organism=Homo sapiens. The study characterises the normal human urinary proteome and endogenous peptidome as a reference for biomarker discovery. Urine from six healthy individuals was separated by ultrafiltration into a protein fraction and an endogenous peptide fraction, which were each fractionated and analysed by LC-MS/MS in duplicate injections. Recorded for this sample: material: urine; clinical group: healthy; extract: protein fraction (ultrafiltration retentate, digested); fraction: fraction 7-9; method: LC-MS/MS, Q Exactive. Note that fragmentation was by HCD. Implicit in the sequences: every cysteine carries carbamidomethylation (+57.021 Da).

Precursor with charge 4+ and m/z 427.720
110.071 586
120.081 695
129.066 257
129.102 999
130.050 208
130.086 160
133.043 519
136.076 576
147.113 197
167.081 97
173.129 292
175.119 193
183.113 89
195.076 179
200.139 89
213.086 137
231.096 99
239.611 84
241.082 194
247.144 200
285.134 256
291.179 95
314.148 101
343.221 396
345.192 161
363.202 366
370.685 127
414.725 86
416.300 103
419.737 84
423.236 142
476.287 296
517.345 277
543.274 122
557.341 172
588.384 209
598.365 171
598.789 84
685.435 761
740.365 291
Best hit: KAYLEEECPATLRK
ID confidence: good, 90%
Modifications: only the fixed ones
Matched intensity: 55%
Bonds covered: 9 of 13
Protein's organism: Homo sapiens
Precursor neutral mass: 1706.851 Da
Order not fixed by the main ion series: K1-A2, L12-R13
Labelled peaks:
* 129.102 = y1-H2O
* 130.086 = y1-NH3
* 133.043 = imm(C(cam))
* 136.076 = imm(Y)
* 147.113 = y1
* 183.113 = b2-NH3
* 200.139 = b2
* 343.221 = y6^2
* 345.192 = b3-H2O
* 363.202 = b3
* 414.725 = y7-NH3^2
* 416.300 = y3
* 423.236 = y7^2
* 476.287 = b4
* 517.345 = y4
* 543.274 = y9-H2O^2
* 588.384 = y5
* 685.435 = y6